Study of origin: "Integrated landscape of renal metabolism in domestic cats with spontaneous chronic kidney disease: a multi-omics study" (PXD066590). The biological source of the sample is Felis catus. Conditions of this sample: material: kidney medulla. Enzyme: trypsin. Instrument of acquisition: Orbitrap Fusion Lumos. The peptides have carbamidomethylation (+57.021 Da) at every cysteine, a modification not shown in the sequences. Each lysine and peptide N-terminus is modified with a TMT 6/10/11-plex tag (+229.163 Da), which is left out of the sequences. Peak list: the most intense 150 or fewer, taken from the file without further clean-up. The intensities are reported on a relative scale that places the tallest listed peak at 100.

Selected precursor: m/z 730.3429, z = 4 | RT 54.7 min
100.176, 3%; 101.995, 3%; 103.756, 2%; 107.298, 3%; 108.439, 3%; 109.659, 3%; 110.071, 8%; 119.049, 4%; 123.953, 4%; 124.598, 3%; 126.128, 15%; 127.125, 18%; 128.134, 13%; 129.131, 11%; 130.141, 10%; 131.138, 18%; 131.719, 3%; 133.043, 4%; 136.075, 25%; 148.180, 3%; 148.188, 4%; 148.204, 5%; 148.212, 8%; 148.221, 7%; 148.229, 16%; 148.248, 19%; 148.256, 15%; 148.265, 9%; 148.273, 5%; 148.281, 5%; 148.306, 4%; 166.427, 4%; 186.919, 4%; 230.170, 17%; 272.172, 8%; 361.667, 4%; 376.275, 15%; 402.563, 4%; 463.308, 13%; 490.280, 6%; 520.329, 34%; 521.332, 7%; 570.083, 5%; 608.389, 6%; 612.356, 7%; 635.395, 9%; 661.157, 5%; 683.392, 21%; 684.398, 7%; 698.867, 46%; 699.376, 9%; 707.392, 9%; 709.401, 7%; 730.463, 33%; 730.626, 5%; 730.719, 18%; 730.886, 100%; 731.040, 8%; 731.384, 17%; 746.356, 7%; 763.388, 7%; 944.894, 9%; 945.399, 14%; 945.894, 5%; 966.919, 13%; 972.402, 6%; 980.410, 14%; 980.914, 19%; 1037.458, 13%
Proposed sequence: M[Oxidation]LADSPPQDHSCCSGALYYGSK (90%)
Modifications: oxidation on M1 | Monoisotopic mass: 2917.3450 Da | Mass error: -0.9 ppm | Source protein: Inter-alpha-trypsin inhibitor heavy chain 2 (ITIH2, A0ABI7Y5K4) | Species: Felis catus | Observed mass: 2917.342 Da | Residues whose order the peaks leave open: M1-S5, P6-G15, L17-Y18
Marked peaks:
520.329  y(3)
136.075  Y immonium
683.392  y(4)
980.914  b(16)^2 M+1
127.125  reporter
131.138  reporter
230.170  intact tag
376.275  y(1)
126.128  reporter
980.410  b(16)^2
945.399  b(15)^2 M+1
128.134  reporter
463.308  y(2)
129.131  reporter
130.141  reporter
944.894  b(15)^2
110.071  H immonium
521.332  y(3) M+1
612.356  b(4)-CH4SO
763.388  b(5)
684.398  y(4) M+1
945.894  b(15)^2 M+2
133.043  C(cam) immonium